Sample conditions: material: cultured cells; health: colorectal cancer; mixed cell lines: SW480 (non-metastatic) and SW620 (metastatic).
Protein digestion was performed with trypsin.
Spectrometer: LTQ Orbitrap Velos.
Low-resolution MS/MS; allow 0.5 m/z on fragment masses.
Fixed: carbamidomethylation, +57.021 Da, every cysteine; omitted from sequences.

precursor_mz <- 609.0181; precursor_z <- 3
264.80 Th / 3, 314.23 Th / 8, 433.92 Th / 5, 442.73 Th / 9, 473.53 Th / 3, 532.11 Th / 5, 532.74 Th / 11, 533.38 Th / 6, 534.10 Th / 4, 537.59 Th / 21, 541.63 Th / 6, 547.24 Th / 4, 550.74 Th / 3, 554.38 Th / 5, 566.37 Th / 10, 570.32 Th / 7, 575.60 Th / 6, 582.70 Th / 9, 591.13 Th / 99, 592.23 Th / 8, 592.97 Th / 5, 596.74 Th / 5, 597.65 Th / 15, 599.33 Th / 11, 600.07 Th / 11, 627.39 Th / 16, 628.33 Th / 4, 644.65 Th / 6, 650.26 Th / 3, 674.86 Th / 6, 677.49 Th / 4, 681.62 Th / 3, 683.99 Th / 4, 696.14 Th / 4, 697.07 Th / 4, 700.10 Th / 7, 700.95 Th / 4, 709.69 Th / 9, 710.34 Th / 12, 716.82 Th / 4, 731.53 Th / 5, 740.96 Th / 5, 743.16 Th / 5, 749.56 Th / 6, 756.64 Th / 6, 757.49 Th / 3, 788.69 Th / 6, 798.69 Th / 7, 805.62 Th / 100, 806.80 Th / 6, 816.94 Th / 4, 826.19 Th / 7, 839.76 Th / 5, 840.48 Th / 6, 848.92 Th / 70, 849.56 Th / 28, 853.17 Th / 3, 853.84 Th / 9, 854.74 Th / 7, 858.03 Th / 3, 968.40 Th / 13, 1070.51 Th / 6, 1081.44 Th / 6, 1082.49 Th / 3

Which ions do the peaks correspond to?
570.32,y5
627.39,y6
314.23,y6^2
442.73,y8^2
805.62,y14^2
537.59,y14^3
848.92,y15^2
566.37,y15^3
1070.51,b9
600.07,b10^2
826.19,b15^2
591.13,b10-H2O^2

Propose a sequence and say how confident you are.
* KSPLSWIEEKGPGLKR	almost certain

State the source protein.
Biliverdin reductase A (BLVRA, P53004), residues 210 to 225.

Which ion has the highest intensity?
The ion y14^2 accounts for m/z 805.62: the last 14 residues (PLSWIEEKGPGLKR), charge 2+.

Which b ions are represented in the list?
b9, b10 and b15.